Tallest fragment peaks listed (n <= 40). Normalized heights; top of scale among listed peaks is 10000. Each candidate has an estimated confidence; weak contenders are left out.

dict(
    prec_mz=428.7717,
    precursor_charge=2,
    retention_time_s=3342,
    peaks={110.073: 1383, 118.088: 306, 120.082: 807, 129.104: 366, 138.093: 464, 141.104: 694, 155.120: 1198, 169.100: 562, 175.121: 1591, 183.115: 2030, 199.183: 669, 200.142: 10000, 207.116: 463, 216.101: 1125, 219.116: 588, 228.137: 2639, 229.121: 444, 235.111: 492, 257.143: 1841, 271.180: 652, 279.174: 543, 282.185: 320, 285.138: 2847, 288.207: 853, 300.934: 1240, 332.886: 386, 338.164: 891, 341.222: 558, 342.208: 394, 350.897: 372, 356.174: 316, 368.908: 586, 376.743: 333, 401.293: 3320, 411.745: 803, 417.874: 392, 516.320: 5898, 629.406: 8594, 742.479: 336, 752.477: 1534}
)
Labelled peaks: y1 +R at 175.121; y2 +L at 288.207; y3 +I at 401.293; y4 +D at 516.320; y5 +I at 629.406; b2 +NL at 228.137; b3 +I at 341.222; y2-NH3 at 271.180; a2 at 200.142; internal-ID at 229.121; internal-LID at 342.208
Putative peptide: NLIDILR
Estimated probability: 99%
Mods: none
Formula: C38H69N11O11
Precursor error: +12.9 ppm
Backbone bonds with an ion: 5 of 6
Protein's organism: Leuconostoc gelidum
Neutral mass: 855.529 Da
Order taken from the database: N1-L2

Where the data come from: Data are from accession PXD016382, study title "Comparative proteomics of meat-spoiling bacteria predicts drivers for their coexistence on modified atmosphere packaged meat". Conditions of this sample: material: bacterial cells; medium: meat simulation medium; time: exponential growth phase. Proteins were subjected to digestion with trypsin. Note that the data were acquired on Q Exactive HF-X with HCD fragmentation.